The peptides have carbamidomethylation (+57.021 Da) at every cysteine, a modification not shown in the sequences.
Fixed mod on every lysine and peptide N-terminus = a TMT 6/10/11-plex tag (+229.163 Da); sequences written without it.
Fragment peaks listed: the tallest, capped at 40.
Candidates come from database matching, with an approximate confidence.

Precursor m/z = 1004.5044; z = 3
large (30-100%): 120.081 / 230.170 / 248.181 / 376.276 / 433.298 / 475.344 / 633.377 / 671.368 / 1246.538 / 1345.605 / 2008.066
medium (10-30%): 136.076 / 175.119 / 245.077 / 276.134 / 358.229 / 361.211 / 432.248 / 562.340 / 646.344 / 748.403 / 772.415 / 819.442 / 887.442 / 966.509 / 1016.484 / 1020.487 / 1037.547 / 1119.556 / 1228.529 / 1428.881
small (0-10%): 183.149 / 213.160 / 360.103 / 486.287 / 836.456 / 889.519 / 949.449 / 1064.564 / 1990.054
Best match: LCYVALDFENEM(ox)NTAAASSSVDK at M+2 (25%)
Precursor neutral mass: 3010.491 Da (M+2 peak)
Annotated peaks: [(120.081, "imm F"), (136.076, "imm Y"), (230.170, "cleaved tag"), (376.276, "y1"), (836.456, "b5"), (1064.564, "b7")]

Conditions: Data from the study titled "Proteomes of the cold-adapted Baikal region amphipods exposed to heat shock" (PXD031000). Experimental condition: organism: Eulimnogammarus verrucosus; material: whole body; mixed conditions: heat shock (24.6 °C, 24 h), control 6 °C before and after exposition, pooled reference. Digested with trypsin. The mass spectrometer was Q Exactive. The peak lists were processed by MaxQuant, which moves fragments of known charge to their 1+ m/z.